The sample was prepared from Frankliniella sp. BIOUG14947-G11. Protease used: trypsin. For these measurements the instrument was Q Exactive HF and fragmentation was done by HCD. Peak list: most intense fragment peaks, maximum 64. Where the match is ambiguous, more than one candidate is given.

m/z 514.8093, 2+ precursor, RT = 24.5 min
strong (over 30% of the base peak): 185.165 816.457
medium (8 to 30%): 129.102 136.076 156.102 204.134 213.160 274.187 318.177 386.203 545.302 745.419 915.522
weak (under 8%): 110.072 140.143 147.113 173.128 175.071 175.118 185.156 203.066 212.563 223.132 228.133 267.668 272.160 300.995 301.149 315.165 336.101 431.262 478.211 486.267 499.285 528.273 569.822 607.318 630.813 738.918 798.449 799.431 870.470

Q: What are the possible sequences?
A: LVAK[+72.0211]NINGK
Conf.: 0.90

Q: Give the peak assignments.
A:
y_1: 147.113
y_2: 204.134
y_3: 318.177
y_4: 431.262
y_5: 545.302
y_6: 745.419
y_7: 816.457
y_8: 915.522
b_2: 213.160
y_1-H2O: 129.102
y_3-NH3: 301.149
y_5-NH3: 528.273
y_7-NH3: 799.431
a_2: 185.165
internal NI: 228.133
internal AK[+72.0211]: 272.160
internal K[+72.0211]N: 315.165
internal AK[+72.0211]N: 386.203
internal AK[+72.0211]NI: 499.285

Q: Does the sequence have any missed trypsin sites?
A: Missed cleavages: none.